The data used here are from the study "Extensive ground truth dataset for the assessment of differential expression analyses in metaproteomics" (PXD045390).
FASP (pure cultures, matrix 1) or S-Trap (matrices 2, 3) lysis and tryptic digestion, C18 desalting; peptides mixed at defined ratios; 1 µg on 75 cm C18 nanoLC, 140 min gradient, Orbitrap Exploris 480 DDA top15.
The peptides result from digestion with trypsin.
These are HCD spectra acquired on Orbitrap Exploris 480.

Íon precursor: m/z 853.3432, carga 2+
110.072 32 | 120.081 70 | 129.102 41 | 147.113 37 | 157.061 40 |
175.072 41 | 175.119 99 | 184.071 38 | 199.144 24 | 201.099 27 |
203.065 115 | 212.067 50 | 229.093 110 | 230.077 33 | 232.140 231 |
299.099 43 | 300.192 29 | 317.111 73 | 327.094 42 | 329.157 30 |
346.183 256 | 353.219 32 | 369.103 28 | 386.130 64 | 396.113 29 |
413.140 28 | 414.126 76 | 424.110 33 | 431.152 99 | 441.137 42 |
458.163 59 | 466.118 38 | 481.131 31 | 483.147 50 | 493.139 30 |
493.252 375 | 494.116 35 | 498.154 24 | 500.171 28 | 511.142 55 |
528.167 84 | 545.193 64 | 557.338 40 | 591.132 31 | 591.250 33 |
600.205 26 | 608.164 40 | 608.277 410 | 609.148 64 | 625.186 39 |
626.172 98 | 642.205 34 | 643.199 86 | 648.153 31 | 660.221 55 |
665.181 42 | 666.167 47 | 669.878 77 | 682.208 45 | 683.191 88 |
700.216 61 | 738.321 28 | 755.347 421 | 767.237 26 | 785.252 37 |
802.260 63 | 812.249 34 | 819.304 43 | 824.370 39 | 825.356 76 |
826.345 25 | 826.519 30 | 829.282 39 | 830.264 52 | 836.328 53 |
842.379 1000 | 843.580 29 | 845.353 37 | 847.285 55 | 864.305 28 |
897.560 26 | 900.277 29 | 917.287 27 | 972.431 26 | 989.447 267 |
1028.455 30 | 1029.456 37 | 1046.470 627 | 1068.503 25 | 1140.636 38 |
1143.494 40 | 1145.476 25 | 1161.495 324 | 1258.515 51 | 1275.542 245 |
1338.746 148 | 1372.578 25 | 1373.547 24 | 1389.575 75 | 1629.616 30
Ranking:
- SDNNNDGFSFDFNGR	secure
Calculated mass: 1704.6764 Da
Mass error: -2.7 ppm
Backbone bonds with an ion: 13 of 14
Precursor neutral mass: 1704.672 Da
Cleavage: one end was not made by the enzyme
Order taken from the database: S1-D2
Peaks accounted for: y7+ (842.38), y9+ (1046.47), y6+ (755.35), y5+ (608.28), y4+ (493.25), y10+ (1161.50), y8+ (989.45), y3+ (346.18), y11+ (1275.54), y2+ (232.14), b2+ (203.07), NN internal (229.09), y1+ (175.12), b4+ (431.15), b6-NH3+ (643.20), b5-NH3+ (528.17), y7-NH3+ (825.36), b4-NH3+ (414.13), y12+ (1389.58), b3+ (317.11), imm. F (120.08), b5+ (545.19), b7-NH3+ (700.22), DNNN internal (458.16), b8-NH3+ (847.29), b6+ (660.22), y11-NH3+ (1258.52), b3-H2O+ (299.10), a2+ (175.07), y10-H2O+ (1143.49), y7-H2O+ (824.37), y9-H2O+ isotope (1029.46), b6-H2O+ (642.21), y5-NH3+ (591.25), DN internal (230.08), y9-H2O+ (1028.46), y3-NH3+ (329.16), y6-NH3+ (738.32), b4-H2O+ (413.14), b8+ (864.31), NN-CO internal (201.10)